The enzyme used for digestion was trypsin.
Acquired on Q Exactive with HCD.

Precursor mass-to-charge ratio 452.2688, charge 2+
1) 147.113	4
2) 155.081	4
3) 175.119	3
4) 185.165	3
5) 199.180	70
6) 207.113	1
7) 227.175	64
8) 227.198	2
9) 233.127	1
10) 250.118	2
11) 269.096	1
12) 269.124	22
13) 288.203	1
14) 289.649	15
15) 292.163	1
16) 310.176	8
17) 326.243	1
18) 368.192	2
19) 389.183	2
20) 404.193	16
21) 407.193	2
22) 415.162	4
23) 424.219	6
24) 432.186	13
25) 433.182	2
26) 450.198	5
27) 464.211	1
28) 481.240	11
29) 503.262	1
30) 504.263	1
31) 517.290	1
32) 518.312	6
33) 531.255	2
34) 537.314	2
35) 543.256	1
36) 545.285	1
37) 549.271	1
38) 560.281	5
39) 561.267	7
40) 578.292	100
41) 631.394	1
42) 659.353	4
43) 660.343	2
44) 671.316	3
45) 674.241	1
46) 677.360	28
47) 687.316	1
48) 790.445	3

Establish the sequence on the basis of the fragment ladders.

The precursor m/z of 452.2688 at charge 2+ translates to a neutral mass of 902.523 Da.

y ladder (C-terminus first), start = water + proton (19.018):
y1 147.113: +128.095 = K
y2 310.176: +163.063 = Y
y3 424.219: +114.043 = N
y4 481.240: +57.021 = G
y5 578.292: +97.052 = P
y6 677.360: +99.068 = V
y7 790.445: +113.085 = L/I
Step from the final y ion to the whole peptide (MH+): 113.09 = L/I

Reading the b ions from the N-terminus, with a proton (1.007) as the start:
b2 227.175: +226.168 = tentatively L/I + L/I
b3 326.243: +99.068 = V

The matched peptide is LLVPGNYK, calculated mass 902.523 Da. Caveat: nothing in these steps tells L from I.

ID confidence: 99%
Fragment annotation:
ion	m/z
y5	578.292
a2	199.180
b2	227.175
y6	677.360
int. PGN	269.124
y5²⁺	289.649
int. PGNY	432.186
y4	481.240
y2	310.176
y5-NH3	561.267
y3	424.219
int. PG	155.081
y1	147.113
y7	790.445
int. VPGN	368.192
y3-NH3	407.193
b3	326.243
y4-NH3	464.211
y2-H2O	292.163